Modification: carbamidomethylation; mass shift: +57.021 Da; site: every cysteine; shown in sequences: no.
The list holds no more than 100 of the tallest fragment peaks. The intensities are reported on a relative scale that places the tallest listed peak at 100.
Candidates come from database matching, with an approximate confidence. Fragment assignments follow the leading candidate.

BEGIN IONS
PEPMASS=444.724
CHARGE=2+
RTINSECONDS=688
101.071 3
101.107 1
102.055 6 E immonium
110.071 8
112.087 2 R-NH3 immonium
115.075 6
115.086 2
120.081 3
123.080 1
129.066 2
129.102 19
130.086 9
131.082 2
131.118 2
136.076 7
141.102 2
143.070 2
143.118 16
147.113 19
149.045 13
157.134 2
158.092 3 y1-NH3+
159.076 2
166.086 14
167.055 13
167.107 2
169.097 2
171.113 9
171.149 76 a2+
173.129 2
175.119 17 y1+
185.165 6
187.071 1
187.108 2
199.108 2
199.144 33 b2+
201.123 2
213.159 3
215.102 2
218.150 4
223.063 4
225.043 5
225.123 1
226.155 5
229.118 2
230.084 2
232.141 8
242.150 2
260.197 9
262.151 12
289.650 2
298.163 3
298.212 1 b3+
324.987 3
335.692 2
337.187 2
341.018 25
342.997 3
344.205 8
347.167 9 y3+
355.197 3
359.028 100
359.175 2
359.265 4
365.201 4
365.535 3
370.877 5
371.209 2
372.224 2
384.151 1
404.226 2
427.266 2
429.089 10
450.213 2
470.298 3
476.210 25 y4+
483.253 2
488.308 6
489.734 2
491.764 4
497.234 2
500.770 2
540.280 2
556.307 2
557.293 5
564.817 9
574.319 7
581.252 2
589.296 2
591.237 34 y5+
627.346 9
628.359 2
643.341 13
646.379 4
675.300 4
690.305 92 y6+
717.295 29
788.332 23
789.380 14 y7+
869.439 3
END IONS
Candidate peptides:
#1 VVVDEGDR (very high)
Formula: C36H61N11O15 | Monoisotopic mass: 887.4349 Da | Share of listed intensity explained: 36% | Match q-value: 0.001 | From protein: DNA-directed RNA polymerase subunit beta (rpoB, A0A2A2UBE1) | Observed mass: 887.433 Da | Residues the ladder does not order: G6-D7

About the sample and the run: The protein sample was treated with trypsin for digestion. Instrument: Orbitrap Exploris 480, HCD.